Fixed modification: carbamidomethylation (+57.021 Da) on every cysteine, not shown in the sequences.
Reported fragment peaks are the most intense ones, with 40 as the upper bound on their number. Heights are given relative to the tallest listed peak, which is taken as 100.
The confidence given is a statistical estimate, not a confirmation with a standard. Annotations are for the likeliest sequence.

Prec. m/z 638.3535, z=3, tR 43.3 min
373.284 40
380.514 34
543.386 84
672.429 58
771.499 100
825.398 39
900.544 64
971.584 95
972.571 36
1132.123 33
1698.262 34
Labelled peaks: 373.284 [y3] | 543.386 [y5] | 672.429 [y6] | 771.499 [y7] | 900.544 [y8] | 971.584 [y9] | 825.398 [b8-H2O]
ID: ILDEDGTVVAEVEGLLLK [very likely]
Formula: C85H145N19O30
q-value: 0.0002
Protein match: Polyketide synthase (MXAN_4297, Q1D4F1)
Location: 1191-1208
Neutral mass: 1912.039 Da

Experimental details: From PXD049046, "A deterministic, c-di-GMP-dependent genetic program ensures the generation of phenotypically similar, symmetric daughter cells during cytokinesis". The sample analysed here came from Myxococcus xanthus. Conditions of this sample: material: cells; treatment: biotin 100 µM and cephalexin 35 µg/ml; time: 4 h; medium: 1% CTT liquid medium; extract: streptavidin enrichment of biotinylated proteins, on-bead tryptic digest. Digestion enzyme: trypsin. The mass spectrometer used was Orbitrap Exploris 480, with HCD as the fragmentation method.